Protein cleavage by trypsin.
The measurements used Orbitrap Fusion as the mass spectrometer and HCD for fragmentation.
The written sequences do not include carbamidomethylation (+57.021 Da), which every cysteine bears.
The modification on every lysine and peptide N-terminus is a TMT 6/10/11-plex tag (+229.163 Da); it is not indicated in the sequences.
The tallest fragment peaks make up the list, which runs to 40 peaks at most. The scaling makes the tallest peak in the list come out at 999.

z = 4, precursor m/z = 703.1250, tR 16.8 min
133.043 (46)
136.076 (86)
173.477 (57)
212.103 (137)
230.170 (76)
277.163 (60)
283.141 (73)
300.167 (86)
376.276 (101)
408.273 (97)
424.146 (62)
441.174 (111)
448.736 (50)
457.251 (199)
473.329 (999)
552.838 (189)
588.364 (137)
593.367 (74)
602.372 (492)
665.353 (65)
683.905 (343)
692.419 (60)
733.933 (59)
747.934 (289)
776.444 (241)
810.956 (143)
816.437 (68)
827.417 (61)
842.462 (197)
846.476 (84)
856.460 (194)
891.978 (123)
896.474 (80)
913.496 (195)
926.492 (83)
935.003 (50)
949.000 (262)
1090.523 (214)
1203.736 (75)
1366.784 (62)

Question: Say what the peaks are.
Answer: imm. C(cam) (133.043) | imm. Y (136.076) | NP internal (212.103) | cleaved tag (230.170) | ANP internal (283.141) | y1 (376.276) | b3++ (408.273) | PNND internal (441.174) | y6-NH3++ (448.736) | y6++ (457.251) | y2 (473.329) | b6++ (552.838) | b7-H2O++ (593.367) | b7++ (602.372) | b8++ (683.905) | b9++ (747.934) | b10++ (776.444) | y5 (816.437) | b11++ (856.460) | b12++ (891.978) | y6-NH3 (896.474) | y6 (913.496) | b13++ (949.000) | b7 (1203.736)

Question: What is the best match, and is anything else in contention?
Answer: LKDSTTVYQGCANPNNDPK (99%)

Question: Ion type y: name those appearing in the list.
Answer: y1, y2, y5 and y6.

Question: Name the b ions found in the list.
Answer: b3, b6, b7, b8, b9, b10, b11, b12 and b13.